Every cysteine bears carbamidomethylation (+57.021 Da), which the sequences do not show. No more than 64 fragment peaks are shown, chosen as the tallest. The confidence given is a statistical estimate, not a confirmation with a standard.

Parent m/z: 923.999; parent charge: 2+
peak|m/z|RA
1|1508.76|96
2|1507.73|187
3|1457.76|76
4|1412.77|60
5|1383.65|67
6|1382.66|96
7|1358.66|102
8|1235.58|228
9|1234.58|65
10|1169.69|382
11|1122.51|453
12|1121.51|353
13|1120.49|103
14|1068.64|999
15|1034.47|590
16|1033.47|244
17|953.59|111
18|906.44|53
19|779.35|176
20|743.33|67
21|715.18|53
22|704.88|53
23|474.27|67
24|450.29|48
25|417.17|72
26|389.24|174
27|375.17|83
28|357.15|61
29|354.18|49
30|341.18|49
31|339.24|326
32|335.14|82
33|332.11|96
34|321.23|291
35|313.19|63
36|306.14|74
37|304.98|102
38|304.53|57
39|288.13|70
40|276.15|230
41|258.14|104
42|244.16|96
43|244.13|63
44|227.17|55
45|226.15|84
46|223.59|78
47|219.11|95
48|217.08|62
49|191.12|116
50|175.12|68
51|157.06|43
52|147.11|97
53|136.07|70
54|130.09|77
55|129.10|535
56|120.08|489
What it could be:
1. AFSEDKTPSALILTPTR	highly likely, 90%
Modifications: none | Calculated monoisotopic mass: 1845.9836 Da | Share of listed intensity explained: 38% | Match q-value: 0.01 | Source protein: Probable ATP-dependent RNA helicase DDX59 (Ddx59, Q9DBN9) | Position in protein: 265-281 | Protein's organism: Mus musculus | Observed mass: 1845.983 Da | Order not fixed by the main ion series: A1-F2, E4-K6, P8-A10, T14-T16
What each peak is: 120.08 = imm F, 175.12 = y1, 191.12 = a2, 219.11 = b2, 288.13 = b3-H2O, 306.14 = b3, 332.11 = internal-SED, 417.17 = b4-H2O, 474.27 = y4, 779.35 = b7, 1034.47 = b10, 1068.64 = y10, 1169.69 = y11

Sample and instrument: The sample was sourced from Mus musculus. Experimental condition: material: male germ cells; fraction: fraction 4. The digestion used trypsin. Fragmentation by HCD; spectra measured on Q Exactive HF.